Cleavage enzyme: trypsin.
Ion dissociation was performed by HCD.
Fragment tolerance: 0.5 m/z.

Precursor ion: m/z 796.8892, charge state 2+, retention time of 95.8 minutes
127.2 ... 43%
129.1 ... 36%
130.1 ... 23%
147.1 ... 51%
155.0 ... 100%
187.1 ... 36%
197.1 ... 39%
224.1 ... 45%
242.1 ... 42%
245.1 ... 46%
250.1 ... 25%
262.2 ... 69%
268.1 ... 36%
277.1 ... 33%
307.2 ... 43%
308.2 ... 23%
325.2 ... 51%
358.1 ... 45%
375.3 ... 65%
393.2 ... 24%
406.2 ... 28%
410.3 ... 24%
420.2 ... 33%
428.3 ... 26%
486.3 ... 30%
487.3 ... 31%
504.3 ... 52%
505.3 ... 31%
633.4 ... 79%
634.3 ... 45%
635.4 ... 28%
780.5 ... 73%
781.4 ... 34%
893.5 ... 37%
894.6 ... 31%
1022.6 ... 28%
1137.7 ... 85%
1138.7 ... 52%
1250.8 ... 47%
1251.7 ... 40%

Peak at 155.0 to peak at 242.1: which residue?
A difference of 87.1 is observed; it matches serine (S), residue mass 87.0.

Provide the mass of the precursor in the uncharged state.
1591.764 Da, from (m/z − 1.00728) × 2.

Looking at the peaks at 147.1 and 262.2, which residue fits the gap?
For a gap of 115.1, the match is aspartate (D), with residue mass 115.0.

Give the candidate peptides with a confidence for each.
1. GPSTLDELFEELDK (0.99)

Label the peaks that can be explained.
[(127.2, "a2"), (129.1, "y1-H2O"), (147.1, "y1"), (155.0, "b2"), (224.1, "b3-H2O"), (242.1, "b3"), (262.2, "y2"), (325.2, "b4-H2O"), (375.3, "y3"), (428.3, "a5"), (504.3, "y4"), (633.4, "y5"), (780.5, "y6"), (781.4, "y6 isotope"), (893.5, "y7"), (1022.6, "y8"), (1137.7, "y9"), (1138.7, "y9 isotope"), (1250.8, "y10"), (1251.7, "y10 isotope")]